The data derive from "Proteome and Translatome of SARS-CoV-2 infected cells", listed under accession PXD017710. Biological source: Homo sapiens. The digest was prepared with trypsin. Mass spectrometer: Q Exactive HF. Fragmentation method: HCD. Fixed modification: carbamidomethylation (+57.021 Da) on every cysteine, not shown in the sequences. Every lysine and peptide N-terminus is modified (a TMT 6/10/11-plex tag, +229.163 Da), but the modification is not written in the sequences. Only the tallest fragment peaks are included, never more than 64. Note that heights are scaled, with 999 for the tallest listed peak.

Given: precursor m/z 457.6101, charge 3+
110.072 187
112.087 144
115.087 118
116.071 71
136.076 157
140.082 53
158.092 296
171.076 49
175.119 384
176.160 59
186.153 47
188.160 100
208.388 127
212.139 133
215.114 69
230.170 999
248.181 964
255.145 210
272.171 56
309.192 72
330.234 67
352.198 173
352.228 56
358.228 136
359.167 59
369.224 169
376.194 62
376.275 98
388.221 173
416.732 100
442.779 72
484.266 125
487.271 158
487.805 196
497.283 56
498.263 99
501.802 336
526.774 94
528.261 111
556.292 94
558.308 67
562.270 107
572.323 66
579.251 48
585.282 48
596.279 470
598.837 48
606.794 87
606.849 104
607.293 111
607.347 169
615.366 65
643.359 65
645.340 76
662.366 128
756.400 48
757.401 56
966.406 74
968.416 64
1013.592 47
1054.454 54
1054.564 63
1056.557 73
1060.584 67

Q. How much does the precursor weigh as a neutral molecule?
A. 1369.808 Da, i.e. (m/z − 1.00728) × 3.

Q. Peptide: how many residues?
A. 8 residues.

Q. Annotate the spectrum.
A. 175.119 = y1 +R; 272.171 = y2 +P; 369.224 = y3 +P; 442.779 = y6^2+ +ASK; 1013.592 = y7 +E; 358.228 = b1 +Q; 487.271 = b2 +E; 558.308 = b3 +A; 645.340 = b4 +S; 501.802 = b5^2+ +K; 158.092 = y1-NH3; 255.145 = y2-NH3; 352.198 = y3-NH3; 330.234 = a1; 112.087 = immonium R-NH3; 230.170 = cleaved tag

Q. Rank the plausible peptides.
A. QEASKPPR
P(correct): 99%

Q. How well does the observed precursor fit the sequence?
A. +0.1 ppm, based on a calculated m/z of 457.6101.